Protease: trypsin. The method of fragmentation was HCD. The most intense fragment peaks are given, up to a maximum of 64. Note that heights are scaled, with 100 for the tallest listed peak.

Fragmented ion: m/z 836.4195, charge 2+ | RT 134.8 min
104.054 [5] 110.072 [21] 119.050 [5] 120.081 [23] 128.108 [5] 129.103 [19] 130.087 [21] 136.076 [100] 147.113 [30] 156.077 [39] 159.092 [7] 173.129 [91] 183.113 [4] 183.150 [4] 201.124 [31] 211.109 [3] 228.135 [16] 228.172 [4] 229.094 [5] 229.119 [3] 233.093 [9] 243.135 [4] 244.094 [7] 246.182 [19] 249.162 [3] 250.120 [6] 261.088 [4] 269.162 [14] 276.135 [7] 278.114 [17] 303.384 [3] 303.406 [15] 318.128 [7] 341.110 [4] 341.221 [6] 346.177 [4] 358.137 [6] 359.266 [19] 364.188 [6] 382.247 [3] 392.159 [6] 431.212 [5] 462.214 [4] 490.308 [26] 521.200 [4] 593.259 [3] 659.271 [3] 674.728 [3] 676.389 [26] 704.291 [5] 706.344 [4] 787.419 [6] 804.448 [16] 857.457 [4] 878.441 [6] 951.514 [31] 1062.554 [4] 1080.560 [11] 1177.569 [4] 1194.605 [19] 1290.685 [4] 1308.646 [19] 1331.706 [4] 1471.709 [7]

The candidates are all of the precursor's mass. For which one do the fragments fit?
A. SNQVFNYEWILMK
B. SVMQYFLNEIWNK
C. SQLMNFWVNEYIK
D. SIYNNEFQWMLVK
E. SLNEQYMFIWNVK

Answer: D

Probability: 0.99
Marked peaks: 104.054: immonium M; 120.081: immonium F; 129.103: y1-H2O; 130.087: y1-NH3; 136.076: immonium Y; 147.113: y1; 159.092: immonium W; 173.129: a2; 183.113: b2-H2O; 201.124: b2; 228.172: y2-H2O; 229.094: internal-NN; 244.094: internal-NE; 246.182: y2; 250.120: internal-YN-CO; 276.135: internal-FQ; 278.114: internal-YN; 318.128: internal-WM; 346.177: b3-H2O; 358.137: internal-NNE; 359.266: y3; 364.188: b3; 392.159: internal-YNN; 431.212: internal-WML; 462.214: internal-FQW; 490.308: y4; 521.200: internal-YNNE; 593.259: internal-FQWM; 676.389: y5; 704.291: b6-NH3; 787.419: y6-NH3; 804.448: y6; 951.514: y7; 1062.554: y8-H2O; 1080.560: y8; 1177.569: y9-NH3; 1194.605: y9; 1308.646: y10; 1471.709: y11